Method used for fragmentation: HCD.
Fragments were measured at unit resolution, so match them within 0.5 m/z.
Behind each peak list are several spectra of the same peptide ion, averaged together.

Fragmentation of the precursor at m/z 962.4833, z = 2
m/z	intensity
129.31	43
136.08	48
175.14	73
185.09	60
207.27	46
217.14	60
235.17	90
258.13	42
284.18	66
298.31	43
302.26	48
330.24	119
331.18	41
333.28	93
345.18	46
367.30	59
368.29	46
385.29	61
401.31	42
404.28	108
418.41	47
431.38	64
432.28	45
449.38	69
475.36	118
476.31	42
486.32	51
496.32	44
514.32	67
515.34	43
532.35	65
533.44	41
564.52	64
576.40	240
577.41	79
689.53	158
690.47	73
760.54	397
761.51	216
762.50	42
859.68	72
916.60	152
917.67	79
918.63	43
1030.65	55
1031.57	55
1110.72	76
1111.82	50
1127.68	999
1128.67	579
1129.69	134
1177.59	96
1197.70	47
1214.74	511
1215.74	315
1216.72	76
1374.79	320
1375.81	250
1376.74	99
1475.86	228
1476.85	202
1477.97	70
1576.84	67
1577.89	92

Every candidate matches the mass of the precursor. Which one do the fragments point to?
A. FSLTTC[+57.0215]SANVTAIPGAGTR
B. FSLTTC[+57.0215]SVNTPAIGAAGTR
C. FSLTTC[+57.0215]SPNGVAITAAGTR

Candidate C.

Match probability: 99%
Explained peaks:
175.14,y1
207.27,a2
217.14,b2-H2O
235.17,b2
330.24,b3-H2O
333.28,y3
404.28,y4
431.38,b4-H2O
449.38,b4
475.36,y5
476.31,y5 iso1
532.35,b5-H2O
564.52,y12(2+)
576.40,y6
577.41,y6 iso1
689.53,y7
690.47,y7 iso1
760.54,y8
761.51,y8 iso1
859.68,y9
916.60,y10
917.67,y10 iso1
1030.65,y11
1110.72,y12-NH3
1111.82,y12-NH3 iso1
1127.68,y12
1128.67,y12 iso1
1197.70,y13-NH3
1214.74,y13
1215.74,y13 iso1
1374.79,y14
1375.81,y14 iso1
1475.86,y15
1476.85,y15 iso1
1576.84,y16